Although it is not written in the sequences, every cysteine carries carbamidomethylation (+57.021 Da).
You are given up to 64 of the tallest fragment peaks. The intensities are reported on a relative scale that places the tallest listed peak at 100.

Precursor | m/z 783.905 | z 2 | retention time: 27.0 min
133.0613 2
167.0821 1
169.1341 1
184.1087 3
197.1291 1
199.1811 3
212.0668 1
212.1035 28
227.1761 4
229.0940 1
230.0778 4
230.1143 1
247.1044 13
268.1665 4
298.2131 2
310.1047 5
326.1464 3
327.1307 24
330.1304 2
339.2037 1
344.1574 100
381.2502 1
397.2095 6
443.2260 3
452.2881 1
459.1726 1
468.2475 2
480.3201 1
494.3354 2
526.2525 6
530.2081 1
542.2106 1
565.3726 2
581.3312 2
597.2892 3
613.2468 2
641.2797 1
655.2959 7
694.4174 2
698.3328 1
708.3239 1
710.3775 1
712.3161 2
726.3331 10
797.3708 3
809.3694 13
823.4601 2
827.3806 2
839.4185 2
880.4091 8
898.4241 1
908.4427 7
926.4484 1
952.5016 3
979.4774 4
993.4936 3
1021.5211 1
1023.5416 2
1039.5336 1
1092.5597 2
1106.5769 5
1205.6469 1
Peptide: LIAPVAEEEATVPNN, very high, 99%
Modified residues: none
Molecular formula: C68H111N17O25
Bond coverage: 12 of 14
Specificity: one end was not made by the enzyme
Fragment ions: y1 = 133.0613, internal-PV-CO = 169.1341, internal-PN-CO = 184.1087, internal-PV = 197.1291, a2 = 199.1811, internal-PN = 212.1035, b2 = 227.1761, y2-H2O = 229.0940, y2-NH3 = 230.0778, y2 = 247.1044, internal-APV = 268.1665, b3 = 298.2131, y3-H2O = 326.1464, y3-NH3 = 327.1307, internal-AEE = 330.1304, internal-APVA = 339.2037, y3 = 344.1574, internal-IAPV = 381.2502, internal-PVAE = 397.2095, y4 = 443.2260, internal-AEEE = 459.1726, b5 = 494.3354, internal-PVAEE = 526.2525, b6 = 565.3726, internal-PVAEEE = 655.2959, b7 = 694.4174, b8 = 823.4601, b9 = 952.5016, b10 = 1023.5416, b11-H2O = 1106.5769, b12-H2O = 1205.6469

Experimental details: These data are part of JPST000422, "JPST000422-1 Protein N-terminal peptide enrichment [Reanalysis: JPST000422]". HEK293T lysate in PTS buffer, TrypN digestion, SDB StageTip desalting; SCX HPLC (BioIEX) KCl gradient at pH 2.6, 1-min fractions; C18 nanoLC-MS/MS on Orbitrap Fusion Lumos, HCD top10. The peptides result from digestion with trypsin. These spectra were measured on Orbitrap Fusion Lumos.